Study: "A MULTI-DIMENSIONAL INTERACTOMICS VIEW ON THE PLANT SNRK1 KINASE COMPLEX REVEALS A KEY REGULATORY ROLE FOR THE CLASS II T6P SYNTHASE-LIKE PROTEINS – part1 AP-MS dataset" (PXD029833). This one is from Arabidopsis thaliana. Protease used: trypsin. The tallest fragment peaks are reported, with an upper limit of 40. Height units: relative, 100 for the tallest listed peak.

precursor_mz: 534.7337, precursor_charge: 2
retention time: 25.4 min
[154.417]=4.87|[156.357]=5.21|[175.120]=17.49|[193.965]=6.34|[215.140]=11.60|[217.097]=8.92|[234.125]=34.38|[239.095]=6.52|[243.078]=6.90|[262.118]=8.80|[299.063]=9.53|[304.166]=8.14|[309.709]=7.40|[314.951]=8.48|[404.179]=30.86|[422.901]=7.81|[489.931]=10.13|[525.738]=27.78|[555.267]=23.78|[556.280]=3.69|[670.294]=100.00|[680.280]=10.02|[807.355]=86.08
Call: NFHDNHER (secure, 99%)
Modifications: none
Molecular formula: C44H61N17O15
Calculated monoisotopic mass: 1067.4533 Da
Mass error: -0.4 ppm
Share of listed intensity explained: 76%
Cleavages seen: 5 of 7
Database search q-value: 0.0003
Neutral mass: 1067.453 Da
Residues whose order the peaks leave open: N1-F2, N5-H6
Labelled peaks: 175.12 y1+; 234.13 a2+; 262.12 b2+; 304.17 y2+; 404.18 y6++; 525.74 parent-H2O++; 555.27 y4+; 670.29 y5+; 807.36 y6+